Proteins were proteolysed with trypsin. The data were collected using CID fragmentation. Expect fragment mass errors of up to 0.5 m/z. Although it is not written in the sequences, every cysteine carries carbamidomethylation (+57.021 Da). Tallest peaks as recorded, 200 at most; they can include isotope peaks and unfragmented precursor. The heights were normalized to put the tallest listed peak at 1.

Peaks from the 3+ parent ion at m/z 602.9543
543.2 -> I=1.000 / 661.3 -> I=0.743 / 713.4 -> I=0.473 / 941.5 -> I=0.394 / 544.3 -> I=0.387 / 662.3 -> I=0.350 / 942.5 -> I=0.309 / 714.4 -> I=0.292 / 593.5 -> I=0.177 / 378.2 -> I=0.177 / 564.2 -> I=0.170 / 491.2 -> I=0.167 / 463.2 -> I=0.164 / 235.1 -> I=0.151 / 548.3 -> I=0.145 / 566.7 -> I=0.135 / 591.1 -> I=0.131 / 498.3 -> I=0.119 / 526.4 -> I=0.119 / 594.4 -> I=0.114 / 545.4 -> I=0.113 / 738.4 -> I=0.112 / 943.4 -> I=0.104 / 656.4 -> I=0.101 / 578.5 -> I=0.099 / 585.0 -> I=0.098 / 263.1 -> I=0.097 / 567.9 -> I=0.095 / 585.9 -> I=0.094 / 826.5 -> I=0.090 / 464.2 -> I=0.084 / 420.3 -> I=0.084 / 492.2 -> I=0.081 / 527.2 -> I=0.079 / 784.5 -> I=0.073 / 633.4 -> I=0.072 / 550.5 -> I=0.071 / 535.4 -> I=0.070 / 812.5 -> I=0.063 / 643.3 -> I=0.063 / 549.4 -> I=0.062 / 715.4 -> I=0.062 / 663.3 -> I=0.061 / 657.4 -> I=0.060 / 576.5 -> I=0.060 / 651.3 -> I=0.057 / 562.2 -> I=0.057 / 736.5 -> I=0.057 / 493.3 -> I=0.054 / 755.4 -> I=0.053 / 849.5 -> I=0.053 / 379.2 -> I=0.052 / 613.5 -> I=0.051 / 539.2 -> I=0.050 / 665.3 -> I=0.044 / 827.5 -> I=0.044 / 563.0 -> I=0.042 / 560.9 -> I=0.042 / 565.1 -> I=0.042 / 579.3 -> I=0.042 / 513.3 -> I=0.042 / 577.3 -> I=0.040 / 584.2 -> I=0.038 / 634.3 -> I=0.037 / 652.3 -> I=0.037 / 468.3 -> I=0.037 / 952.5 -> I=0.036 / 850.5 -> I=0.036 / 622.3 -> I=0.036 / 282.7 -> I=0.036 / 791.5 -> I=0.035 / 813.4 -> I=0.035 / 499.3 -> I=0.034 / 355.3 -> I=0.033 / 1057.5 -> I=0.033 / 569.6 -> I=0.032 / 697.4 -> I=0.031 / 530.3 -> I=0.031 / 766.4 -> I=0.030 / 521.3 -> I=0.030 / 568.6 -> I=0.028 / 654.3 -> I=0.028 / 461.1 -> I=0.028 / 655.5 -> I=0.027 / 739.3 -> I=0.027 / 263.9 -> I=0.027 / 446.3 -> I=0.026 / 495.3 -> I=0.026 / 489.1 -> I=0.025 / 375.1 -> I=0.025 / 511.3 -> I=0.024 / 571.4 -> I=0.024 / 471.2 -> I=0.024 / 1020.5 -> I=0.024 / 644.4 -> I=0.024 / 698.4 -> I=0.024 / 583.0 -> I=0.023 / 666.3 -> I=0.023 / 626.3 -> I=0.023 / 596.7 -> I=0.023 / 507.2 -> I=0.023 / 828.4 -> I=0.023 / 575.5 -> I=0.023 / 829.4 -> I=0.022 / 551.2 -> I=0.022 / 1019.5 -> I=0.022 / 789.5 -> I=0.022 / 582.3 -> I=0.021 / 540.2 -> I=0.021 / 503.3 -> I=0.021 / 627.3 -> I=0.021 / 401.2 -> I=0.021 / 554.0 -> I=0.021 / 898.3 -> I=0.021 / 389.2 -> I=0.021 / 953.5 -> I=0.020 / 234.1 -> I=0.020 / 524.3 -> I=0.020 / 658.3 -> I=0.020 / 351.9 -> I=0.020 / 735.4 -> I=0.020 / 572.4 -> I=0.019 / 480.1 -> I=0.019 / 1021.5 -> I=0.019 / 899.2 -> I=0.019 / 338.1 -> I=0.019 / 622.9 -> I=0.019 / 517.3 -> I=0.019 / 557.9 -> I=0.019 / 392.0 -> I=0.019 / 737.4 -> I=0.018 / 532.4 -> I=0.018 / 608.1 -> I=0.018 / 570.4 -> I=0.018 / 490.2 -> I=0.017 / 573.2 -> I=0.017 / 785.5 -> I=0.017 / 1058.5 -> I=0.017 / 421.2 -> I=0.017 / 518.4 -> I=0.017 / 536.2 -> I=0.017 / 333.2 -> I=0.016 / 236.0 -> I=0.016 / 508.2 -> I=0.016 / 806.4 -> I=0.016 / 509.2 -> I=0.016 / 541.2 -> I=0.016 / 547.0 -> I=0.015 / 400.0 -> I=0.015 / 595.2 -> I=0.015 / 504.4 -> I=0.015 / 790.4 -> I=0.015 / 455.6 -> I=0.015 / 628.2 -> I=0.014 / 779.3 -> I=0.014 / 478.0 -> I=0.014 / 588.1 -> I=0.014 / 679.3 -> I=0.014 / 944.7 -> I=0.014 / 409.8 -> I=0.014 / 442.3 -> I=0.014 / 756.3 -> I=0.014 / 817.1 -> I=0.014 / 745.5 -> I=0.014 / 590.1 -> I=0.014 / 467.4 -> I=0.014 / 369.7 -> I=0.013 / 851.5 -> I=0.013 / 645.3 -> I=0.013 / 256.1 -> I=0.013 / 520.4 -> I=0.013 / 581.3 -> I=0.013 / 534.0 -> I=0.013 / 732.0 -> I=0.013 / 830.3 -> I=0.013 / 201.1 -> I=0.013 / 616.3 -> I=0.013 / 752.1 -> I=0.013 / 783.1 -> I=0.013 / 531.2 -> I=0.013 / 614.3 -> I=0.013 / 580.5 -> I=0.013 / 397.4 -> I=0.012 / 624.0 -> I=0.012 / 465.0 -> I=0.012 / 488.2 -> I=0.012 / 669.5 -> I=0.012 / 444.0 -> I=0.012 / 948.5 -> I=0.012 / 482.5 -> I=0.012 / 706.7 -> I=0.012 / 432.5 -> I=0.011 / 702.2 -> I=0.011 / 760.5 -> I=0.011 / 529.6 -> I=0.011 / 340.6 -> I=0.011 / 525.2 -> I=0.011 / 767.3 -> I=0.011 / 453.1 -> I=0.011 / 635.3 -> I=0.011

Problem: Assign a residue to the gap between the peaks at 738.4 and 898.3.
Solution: The gap equals 159.9 and corresponds to cysteine (C) with carbamidomethylation, which has a residue mass of 160.0.

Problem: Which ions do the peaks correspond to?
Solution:
mz,ion
564.2,y4+
651.3,y5+ +S
738.4,y6+ +S
898.3,y7+ +C
498.3,y8++ +P
654.3,b5+
755.4,b6+ +T
378.2,b6++
812.5,b7+ +G
565.1,y4+ isotope
739.3,y6+ isotope
756.3,b6+ isotope
813.4,b7+ isotope

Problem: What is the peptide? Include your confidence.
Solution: KPWEITGPCSSPEYR - 0.98

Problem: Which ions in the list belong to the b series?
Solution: b5, b6 and b7.